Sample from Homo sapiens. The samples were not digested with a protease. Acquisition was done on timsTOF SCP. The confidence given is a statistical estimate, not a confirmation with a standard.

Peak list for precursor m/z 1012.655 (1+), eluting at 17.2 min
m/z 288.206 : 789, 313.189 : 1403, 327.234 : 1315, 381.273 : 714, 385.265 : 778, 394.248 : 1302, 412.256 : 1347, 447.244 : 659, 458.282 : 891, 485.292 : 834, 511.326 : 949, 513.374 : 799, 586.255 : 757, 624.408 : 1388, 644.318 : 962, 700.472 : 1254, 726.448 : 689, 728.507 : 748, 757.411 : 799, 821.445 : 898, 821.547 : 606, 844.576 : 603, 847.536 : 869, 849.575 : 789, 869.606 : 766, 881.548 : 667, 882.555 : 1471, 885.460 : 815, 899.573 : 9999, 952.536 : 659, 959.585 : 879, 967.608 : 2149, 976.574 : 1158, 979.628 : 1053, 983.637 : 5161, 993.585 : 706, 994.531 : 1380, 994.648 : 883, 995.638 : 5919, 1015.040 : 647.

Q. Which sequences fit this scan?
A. PSKVVITRL
How sure: very strong

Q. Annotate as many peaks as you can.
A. 995.638: precursor-NH3, 313.189: b3, 624.408: b6, 412.256: b4, 327.234: internal-KVV, 394.248: b4-H2O, 700.472: y6, 511.326: b5, 994.648: precursor-H2O, 288.206: y2, 881.548: b8

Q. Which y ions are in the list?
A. y2 and y6.